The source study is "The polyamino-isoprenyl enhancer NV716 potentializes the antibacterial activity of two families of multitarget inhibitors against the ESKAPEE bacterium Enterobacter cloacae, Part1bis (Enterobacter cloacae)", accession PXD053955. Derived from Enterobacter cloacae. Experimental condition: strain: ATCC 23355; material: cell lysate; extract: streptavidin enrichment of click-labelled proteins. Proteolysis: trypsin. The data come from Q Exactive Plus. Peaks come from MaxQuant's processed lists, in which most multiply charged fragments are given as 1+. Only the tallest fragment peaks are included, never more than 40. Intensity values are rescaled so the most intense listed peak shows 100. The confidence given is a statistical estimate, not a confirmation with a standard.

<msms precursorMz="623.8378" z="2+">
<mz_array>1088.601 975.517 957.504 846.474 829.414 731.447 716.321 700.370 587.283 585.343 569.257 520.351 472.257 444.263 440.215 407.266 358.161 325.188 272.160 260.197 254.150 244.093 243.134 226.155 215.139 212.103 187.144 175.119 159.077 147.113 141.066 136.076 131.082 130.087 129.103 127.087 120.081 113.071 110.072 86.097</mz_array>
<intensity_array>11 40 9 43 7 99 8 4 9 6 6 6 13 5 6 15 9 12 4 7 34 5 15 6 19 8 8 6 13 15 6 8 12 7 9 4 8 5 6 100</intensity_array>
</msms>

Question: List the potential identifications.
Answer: GTLEDPNLFIK
Conf.: 99%

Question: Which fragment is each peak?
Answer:
147.11,y1
260.20,y2
407.27,y3
520.35,y4
731.45,y6
846.47,y7
975.52,y8
1088.60,y9
159.08,b2
272.16,b3
129.10,y1-H2O
130.09,y1-NH3
957.50,y8-H2O
141.07,b2-H2O
254.15,b3-H2O
131.08,a2
187.14,internal TL-CO
212.10,internal PN
215.14,internal TL
243.13,internal LE
325.19,internal PNL
358.16,internal LED
440.22,internal DPNL
472.26,internal PNLF
585.34,internal PNLFI
86.10,L/I immonium
120.08,F immonium

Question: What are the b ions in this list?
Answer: b2 and b3.